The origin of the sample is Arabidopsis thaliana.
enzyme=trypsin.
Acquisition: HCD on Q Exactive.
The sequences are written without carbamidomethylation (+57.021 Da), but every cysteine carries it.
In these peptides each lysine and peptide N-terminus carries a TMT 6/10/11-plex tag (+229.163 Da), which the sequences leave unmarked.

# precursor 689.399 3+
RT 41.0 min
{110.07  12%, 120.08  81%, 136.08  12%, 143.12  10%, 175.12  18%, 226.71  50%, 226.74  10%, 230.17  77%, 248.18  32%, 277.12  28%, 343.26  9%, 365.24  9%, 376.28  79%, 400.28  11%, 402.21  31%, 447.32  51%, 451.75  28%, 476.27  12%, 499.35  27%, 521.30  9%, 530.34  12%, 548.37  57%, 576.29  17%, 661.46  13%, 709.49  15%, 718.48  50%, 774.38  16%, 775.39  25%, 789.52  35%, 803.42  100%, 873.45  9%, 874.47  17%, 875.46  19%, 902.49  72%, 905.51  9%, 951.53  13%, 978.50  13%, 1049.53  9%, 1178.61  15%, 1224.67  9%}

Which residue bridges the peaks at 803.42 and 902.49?
The separation is 99.07, consistent with valine (V) at residue mass 99.07.

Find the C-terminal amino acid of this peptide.
Lysine (K).

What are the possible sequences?
SSGDNLVFEVAGITAK
Probability correct: 99%
Also possible: none

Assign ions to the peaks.
120.08 Imm-F
230.17 tag ion
277.12 int(FE)
376.28 y1
447.32 y2
548.37 y3
576.29 b4
661.46 y4
718.48 y5
789.52 y6
803.42 b6
902.49 b7
1178.61 b9

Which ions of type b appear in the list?
b4, b6, b7 and b9.

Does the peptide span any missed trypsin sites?
No missed sites.

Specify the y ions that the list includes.
y1, y2, y3, y4, y5 and y6.